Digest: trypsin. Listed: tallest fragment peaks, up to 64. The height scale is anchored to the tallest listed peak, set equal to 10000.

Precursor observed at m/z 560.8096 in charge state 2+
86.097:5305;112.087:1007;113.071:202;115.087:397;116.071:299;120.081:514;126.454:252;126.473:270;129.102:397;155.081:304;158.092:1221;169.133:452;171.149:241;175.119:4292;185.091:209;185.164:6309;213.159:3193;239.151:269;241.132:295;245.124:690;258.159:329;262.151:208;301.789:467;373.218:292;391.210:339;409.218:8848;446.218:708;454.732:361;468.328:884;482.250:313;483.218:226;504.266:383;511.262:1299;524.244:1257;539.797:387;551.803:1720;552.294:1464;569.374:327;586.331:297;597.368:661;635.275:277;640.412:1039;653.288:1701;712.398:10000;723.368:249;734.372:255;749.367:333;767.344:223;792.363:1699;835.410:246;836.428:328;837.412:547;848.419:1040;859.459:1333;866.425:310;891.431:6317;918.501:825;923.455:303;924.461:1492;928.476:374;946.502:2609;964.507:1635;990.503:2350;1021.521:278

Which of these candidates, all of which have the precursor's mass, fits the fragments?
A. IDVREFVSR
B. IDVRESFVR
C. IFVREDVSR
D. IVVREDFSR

D
Ion matches (b and y): 5 for A, 3 for B, 5 for C and 13 for D.

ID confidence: 99%
Peak assignments: 175.119 = y1; 262.151 = y2; 409.218 = y3; 524.244 = y4; 653.288 = y5; 454.732 = y7^2+; 504.266 = y8^2+; 213.159 = b2; 468.328 = b4; 597.368 = b5; 712.398 = b6; 859.459 = b7; 946.502 = b8; 158.092 = y1-17; 245.124 = y2-17; 391.210 = y3-18; 635.275 = y5-18; 792.363 = y6-17; 891.431 = y7-17; 446.218 = y7-17^2+; 990.503 = y8-17; 185.164 = a2; 569.374 = a5; 918.501 = a8; 551.803 = precursor-18^2+; 552.294 = precursor-17^2+; 86.097 = immonium L/I; 112.087 = immonium R-17; 120.081 = immonium F
Further peaks fit a co-eluting peptide: VPSSYNVTPR (2+), giving 373.218 = y3; 586.331 = y5; 836.428 = y7; 848.419 = b8; 923.455 = y8